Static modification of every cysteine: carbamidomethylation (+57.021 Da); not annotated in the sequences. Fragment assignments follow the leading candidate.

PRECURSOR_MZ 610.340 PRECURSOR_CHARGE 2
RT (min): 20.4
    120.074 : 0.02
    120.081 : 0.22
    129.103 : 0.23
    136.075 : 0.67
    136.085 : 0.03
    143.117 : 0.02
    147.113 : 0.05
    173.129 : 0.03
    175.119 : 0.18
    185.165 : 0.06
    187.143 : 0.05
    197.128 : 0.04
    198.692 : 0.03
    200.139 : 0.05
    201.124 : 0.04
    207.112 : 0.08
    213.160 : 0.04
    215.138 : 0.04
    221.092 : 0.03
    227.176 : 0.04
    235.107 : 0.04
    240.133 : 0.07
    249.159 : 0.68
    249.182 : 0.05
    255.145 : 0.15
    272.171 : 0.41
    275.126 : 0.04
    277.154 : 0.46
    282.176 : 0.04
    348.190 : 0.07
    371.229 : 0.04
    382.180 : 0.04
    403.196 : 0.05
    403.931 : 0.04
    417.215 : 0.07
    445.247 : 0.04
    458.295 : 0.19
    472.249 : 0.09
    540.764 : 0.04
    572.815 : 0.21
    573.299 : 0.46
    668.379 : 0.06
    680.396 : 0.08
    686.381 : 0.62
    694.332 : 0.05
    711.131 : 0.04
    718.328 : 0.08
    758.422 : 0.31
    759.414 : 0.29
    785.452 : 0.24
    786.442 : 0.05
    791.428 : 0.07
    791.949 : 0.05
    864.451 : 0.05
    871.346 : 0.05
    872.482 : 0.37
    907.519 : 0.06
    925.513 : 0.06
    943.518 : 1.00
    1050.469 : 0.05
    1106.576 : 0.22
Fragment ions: 175.119 (y1 +R) | 272.171 (y2 +P) | 472.249 (y4 +AQ[Deamidated]) | 573.299 (y5 +T) | 686.381 (y6 +L) | 785.452 (y7 +V) | 872.482 (y8 +S) | 943.518 (y9 +A) | 1106.576 (y10 +Y) | 277.154 (b2 +LY) | 348.190 (b3 +A) | 255.145 (y2-NH3) | 668.379 (y6-H2O) | 925.513 (y9-H2O) | 417.215 (b4-H2O) | 249.159 (a2) | 185.165 (VL-CO internal) | 187.143 (LT-CO internal) | 197.128 (LT-H2O internal) | 207.112 (YA-CO internal) | 213.160 (VL internal) | 215.138 (LT internal) | 235.107 (YA internal) | 371.229 (ASVL internal) | 136.075 (imm(Y))
Best candidate: LYASVLTAQ[Deamidated]PR 99%
Intensity explained: 68%
From protein: Elongation factor 2 (EEF2, P13639)
Residues: 729-739
Neutral mass: 1218.665 Da

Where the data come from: Origin (species): Homo sapiens. Fragmentation = HCD.